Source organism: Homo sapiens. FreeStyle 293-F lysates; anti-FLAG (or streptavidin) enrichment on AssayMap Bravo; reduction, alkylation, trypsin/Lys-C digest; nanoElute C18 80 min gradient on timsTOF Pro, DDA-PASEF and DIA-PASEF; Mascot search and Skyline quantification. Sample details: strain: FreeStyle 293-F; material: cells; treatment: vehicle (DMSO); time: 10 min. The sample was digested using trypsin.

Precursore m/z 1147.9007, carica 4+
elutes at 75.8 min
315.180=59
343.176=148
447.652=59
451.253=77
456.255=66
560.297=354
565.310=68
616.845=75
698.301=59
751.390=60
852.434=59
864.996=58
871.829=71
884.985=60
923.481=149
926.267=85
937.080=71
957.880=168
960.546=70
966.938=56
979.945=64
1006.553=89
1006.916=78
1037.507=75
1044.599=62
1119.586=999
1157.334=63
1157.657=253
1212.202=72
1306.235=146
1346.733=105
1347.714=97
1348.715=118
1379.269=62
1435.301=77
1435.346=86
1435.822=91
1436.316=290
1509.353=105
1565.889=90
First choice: (+57.02)-WVIPELIGHTIVTVLLLMSLHWFIFLLNLPVATWNIYR [40%] or none of these [60%]
Labelled peaks: 315.180 [a2], 343.176 [b2], 456.255 [b3], 560.297 [y9(2+)], 565.310 [y4], 616.845 [y10(2+)], 751.390 [y5], 852.434 [y6], 864.996 [b15(2+)], 923.481 [y7], 1119.586 [y9], 1157.334 [b29(3+)], 1212.202 [b21(2+)], 1346.733 [y11], 1435.301 [b24(2+)]